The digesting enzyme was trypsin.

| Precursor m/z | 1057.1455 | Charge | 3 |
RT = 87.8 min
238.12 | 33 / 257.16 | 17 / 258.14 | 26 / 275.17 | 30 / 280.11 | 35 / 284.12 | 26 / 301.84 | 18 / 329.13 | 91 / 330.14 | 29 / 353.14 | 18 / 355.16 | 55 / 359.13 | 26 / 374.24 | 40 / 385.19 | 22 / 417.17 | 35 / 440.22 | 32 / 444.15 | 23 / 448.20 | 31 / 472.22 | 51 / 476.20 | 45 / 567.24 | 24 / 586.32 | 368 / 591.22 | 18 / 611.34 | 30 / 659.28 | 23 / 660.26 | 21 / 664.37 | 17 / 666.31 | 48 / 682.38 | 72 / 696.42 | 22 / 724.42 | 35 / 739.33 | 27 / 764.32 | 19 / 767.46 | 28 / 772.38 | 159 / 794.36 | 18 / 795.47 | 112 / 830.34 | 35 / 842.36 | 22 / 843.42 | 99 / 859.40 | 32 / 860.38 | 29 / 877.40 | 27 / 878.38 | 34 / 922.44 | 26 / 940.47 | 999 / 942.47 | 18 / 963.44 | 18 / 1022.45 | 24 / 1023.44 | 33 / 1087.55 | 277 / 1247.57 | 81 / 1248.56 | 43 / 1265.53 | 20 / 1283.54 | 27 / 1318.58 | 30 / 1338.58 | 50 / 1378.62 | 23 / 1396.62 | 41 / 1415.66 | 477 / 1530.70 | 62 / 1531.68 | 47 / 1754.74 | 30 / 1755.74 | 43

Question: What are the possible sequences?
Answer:
* GASNSPYSLYDQLGWDPAC[+57.0215]FPAGEPDVQK - 99%

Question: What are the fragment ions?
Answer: 940.47 is y9; 1415.66 is y13; 586.32 is y5; 1087.55 is y10; 772.38 is y7; 843.42 is y8; 329.13 is internal PAC[+57.0215]; 1247.57 is y11; 1530.70 is y14; 355.16 is internal PAGE; 472.22 is internal LGWD; 476.20 is internal PAC[+57.0215]F; 1755.74 is b16 iso1; 1396.62 is b13; 374.24 is y3; 417.17 is b5; 1023.44 is b10-NH3; 440.22 is internal PDVQ; 859.40 is b9-H2O; 275.17 is y2; 1754.74 is b16; 860.38 is b9-NH3; 330.14 is b4; 739.33 is internal PYSLYD; 877.40 is b9; 1283.54 is b12; 284.12 is internal DPA; 258.14 is y2-NH3; 359.13 is internal GWD; 567.24 is internal PAGEPD; 1022.45 is b10-H2O; 1378.62 is b13-H2O; 659.28 is b7-H2O; 444.15 is internal DPAC[+57.0215]; 660.26 is b7-NH3; 1265.53 is b12-H2O; 764.32 is b8; 257.16 is y2-H2O